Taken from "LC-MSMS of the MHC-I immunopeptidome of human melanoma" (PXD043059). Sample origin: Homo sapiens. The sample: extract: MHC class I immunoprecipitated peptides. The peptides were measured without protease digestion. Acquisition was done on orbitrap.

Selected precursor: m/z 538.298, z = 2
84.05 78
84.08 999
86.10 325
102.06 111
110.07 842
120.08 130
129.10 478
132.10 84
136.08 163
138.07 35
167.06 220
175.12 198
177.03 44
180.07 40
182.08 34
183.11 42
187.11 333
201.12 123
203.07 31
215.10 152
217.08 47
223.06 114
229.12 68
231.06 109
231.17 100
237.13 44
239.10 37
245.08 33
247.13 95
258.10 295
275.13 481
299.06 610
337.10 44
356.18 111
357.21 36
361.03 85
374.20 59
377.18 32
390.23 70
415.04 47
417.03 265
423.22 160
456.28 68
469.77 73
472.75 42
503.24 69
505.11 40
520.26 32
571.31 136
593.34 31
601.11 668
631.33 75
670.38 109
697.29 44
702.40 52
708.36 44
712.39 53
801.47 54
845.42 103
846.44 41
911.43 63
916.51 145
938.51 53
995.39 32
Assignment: HHVEKVDVL [near certain]
Mods: none
Elemental formula: C48H78N14O14
Theoretical neutral mass: 1074.5822 Da
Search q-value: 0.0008
Organism: Homo sapiens
Measured neutral mass: 1074.581 Da
Ions assigned:
84.05 78 imm(E-H2O)
84.08 999 imm(K-NH3)
86.10 325 imm(L/I)
102.06 111 imm(E)
110.07 842 imm(H)
120.08 130 ?
129.10 478 ?
132.10 84 y1
136.08 163 ?
138.07 35 ?
167.06 220 ?
175.12 198 ?
177.03 44 ?
180.07 40 ?
182.08 34 ?
183.11 42 ?
187.11 333 ?
201.12 123 ?
203.07 31 ?
215.10 152 ?
217.08 47 ?
223.06 114 ?
229.12 68 ?
231.06 109 ?
231.17 100 y2
237.13 44 ?
239.10 37 ?
245.08 33 ?
247.13 95 a2
258.10 295 ?
275.13 481 b2
299.06 610 ?
337.10 44 ?
356.18 111 b3-H2O
357.21 36 ?
361.03 85 ?
374.20 59 b3
377.18 32 ?
390.23 70 ?
415.04 47 ?
417.03 265 ?
423.22 160 b7 2+
456.28 68 int VEKV
469.77 73 y8 2+
472.75 42 b8 2+
503.24 69 b4
505.11 40 ?
520.26 32 ?
571.31 136 ?
593.34 31 ?
601.11 668 ?
631.33 75 b5
670.38 109 ?
697.29 44 ?
702.40 52 y6
708.36 44 ?
712.39 53 b6-H2O
801.47 54 y7
845.42 103 b7
846.44 41 ?
911.43 63 ?
916.51 145 ?
938.51 53 ?
995.39 32 ?